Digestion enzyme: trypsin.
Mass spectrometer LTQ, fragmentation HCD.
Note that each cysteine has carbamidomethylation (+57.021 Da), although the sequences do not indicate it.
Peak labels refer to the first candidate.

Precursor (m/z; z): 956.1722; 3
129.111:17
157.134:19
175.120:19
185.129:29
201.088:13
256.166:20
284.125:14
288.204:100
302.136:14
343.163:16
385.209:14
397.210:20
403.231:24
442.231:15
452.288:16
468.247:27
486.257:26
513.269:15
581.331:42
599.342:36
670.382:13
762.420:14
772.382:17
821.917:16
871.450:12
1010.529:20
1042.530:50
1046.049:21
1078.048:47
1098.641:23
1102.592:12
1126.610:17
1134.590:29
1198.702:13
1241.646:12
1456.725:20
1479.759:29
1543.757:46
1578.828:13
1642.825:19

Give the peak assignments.
175.120 y(1) +R; 288.204 y(2) +L; 403.231 y(3) +D; 762.420 y(6) +M(ox)LV; 1126.610 y(9) +NHL; 1456.725 y(13); 1543.757 y(14) +S; 772.382 y(14)++; 1642.825 y(15) +V; 821.917 y(15)++; 871.450 y(16)++ +V; 1042.530 y(20)++; 1078.048 y(21)++ +A; 1134.590 y(22)++ +I; 185.129 b(2) +AL; 256.166 b(3) +A; 385.209 b(4) +E; 486.257 b(5) +T; 599.342 b(6) +L; 1479.759 y(14)-CH4SO; 1578.828 y(15)-CH4SO; 1010.529 y(20)-CH4SO++; 1046.049 y(21)-CH4SO++; 1102.592 y(22)-CH4SO++; 468.247 b(5)-H2O; 581.331 b(6)-H2O; 157.134 a(2); 201.088 internal-AE; 284.125 internal-AET-H2O; 302.136 internal-AET; 343.163 internal-GGLD

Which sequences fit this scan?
{"ALAETLIAGGLDVVSGGTDNHLM(ox)LVDLR": 0.99}

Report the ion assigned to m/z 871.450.
m/z 871.450 is assigned as y(16)++, that is, the last 16 residues (VVSGGTDNHLMLVDLR), charge 2+.